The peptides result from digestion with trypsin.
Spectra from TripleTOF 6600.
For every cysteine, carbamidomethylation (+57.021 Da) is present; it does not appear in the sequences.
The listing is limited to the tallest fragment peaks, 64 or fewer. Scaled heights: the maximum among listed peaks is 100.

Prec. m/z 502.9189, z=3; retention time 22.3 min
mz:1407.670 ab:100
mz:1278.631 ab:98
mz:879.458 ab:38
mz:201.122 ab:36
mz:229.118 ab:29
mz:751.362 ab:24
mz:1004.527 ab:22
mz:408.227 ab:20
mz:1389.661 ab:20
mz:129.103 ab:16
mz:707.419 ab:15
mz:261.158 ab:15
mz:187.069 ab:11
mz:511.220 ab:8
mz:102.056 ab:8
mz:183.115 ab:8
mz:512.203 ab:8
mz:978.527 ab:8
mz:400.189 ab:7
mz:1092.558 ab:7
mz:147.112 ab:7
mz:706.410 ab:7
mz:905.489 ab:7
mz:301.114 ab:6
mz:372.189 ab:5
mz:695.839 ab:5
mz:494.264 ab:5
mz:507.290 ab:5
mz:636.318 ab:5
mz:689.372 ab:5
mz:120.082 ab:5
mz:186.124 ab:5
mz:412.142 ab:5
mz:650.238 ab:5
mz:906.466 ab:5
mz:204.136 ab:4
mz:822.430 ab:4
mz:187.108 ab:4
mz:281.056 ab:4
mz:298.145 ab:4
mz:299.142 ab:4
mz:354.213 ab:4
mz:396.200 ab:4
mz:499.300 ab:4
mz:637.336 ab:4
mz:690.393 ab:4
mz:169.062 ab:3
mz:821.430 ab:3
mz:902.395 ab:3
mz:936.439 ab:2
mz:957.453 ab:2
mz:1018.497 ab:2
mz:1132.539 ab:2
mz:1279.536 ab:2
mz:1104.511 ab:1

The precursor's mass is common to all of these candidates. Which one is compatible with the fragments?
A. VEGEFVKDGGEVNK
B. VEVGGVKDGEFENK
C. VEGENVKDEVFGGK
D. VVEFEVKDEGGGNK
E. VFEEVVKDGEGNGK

Choice C, VEGENVKDEVFGGK. How many b and y ions match? 7 for A, 5 for B, 12 for C, 4 for D and 4 for E.

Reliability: 0.99
Matched peaks:
ion	m/z
y(13)	1407.670
y(12)	1278.631
y(8)	879.458
a(2)	201.122
b(2)	229.118
y(7)	751.362
y(4)	408.227
y(13)-18	1389.661
y(1)-18	129.103
y(3)	261.158
b(5)-18	511.220
immonium E	102.056
b(5)-17	512.203
y(9)	978.527
y(10)	1092.558
y(1)	147.112
int GEN	301.114
y(13)-17^2+	695.839
y(5)	507.290
immonium F	120.082
y(2)-18	186.124
y(2)	204.136
y(2)-17	187.108